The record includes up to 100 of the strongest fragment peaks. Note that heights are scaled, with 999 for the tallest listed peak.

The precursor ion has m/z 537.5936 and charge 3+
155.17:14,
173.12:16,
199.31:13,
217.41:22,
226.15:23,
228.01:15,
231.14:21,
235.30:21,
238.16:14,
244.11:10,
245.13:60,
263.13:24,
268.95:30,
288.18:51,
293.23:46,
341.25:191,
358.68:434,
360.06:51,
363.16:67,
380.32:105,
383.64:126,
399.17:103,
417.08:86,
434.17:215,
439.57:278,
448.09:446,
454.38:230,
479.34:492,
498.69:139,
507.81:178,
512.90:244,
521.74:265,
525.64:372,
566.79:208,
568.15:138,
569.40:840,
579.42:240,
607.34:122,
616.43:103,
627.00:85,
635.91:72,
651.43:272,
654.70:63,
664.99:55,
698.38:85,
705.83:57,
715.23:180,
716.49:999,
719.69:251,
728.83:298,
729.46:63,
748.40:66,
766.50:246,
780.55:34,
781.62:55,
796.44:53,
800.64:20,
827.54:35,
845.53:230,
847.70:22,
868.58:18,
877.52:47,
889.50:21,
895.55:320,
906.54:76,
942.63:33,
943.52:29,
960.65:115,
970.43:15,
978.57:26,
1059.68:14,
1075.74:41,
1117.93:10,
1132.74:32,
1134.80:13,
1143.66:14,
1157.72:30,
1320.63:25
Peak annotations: y1 (155.17) | b2-NH3 (235.30) | b5++ (268.95) | y2 (341.25) | y5++ (358.68) | b3 (380.32) | b7++ (383.64) | b8-H2O++ (439.57) | b8++ (448.09) | y3 (454.38) | b4 (479.34) | b9-H2O++ (512.90) | b9++ (521.74) | y9++ (566.79) | y4 (569.40) | b10++ (579.42) | y10-H2O++ (607.34) | y10++ (616.43) | b11-H2O++ (627.00) | b11++ (635.91) | b6 (651.43) | y5-H2O (698.38) | y5 (716.49) | b12++ or y12-H2O++ (728.83) | b7-H2O (748.40) | b7 (766.50) | y6-H2O (827.54) | y6 (845.53) | b8-H2O (877.52) | b8 (895.55) | y7-H2O (942.63) | y7 (960.65) | y9 (1132.74)
Putative peptide: K[Label:13C(6)15N(2)]DQVGDDEFDLWK[Label:13C(6)15N(2)] (99%)
Calculated monoisotopic mass: 1609.7595 Da
Mass error: -0.3 ppm
Residues the ladder does not order: K1-Q3

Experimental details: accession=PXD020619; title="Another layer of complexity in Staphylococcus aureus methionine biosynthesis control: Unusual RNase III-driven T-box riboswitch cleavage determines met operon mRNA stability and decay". Biological source: Staphylococcus aureus subsp. aureus str. Newman. Experimental condition: strain: Newman; material: cells; medium: chemically defined medium without methionine; treatment: methionine addition after methionine deprivation; dose: 10 mM methionine. The digestion used trypsin. MS2 resolution: low (0.5 m/z tolerance).